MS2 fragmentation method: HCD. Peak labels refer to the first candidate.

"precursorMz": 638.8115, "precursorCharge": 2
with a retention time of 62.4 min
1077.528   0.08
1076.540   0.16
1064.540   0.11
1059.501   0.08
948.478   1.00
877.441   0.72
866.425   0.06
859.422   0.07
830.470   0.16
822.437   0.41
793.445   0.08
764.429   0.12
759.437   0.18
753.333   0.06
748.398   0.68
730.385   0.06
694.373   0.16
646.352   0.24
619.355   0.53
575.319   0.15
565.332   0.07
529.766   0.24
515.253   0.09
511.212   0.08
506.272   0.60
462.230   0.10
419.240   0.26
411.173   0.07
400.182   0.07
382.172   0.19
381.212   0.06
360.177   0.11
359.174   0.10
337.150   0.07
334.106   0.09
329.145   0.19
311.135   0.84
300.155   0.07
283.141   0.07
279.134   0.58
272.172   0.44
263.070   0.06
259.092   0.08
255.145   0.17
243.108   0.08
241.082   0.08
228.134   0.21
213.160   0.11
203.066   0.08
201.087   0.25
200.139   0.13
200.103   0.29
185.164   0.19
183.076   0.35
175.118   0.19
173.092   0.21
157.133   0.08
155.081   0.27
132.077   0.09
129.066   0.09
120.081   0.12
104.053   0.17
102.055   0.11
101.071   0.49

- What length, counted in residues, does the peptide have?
  11 amino acid residues.

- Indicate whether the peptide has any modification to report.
  No, nothing to report.

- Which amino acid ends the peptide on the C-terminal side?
  Arginine, R.

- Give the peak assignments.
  {"175.118": "y1", "272.172": "y2", "419.240": "y3", "506.272": "y4", "619.355": "y5", "748.398": "y6", "877.441": "y7", "948.478": "y8", "1076.540": "y9", "201.087": "b2", "329.145": "b3", "400.182": "b4", "255.145": "y2-NH3", "730.385": "y6-H2O", "1059.501": "y9-NH3", "529.766": "y9-H2O²⁺", "183.076": "b2-H2O", "311.135": "b3-H2O", "382.172": "b4-H2O", "511.212": "b5-H2O", "753.333": "b7-H2O", "102.055": "a1", "173.092": "a2", "200.103": "internal AQ", "241.082": "internal EE-H2O", "259.092": "internal EE", "101.071": "immonium Q", "120.081": "immonium F"}

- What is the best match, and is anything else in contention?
  EAQAEELSFPR
Certainty: 99%

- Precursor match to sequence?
  theoretical_mz=638.8120; error=-0.8 ppm.

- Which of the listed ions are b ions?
  b2, b3 and b4.

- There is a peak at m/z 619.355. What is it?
  That peak, m/z 619.355, is y5: the last 5 residues (LSFPR), charge 1+.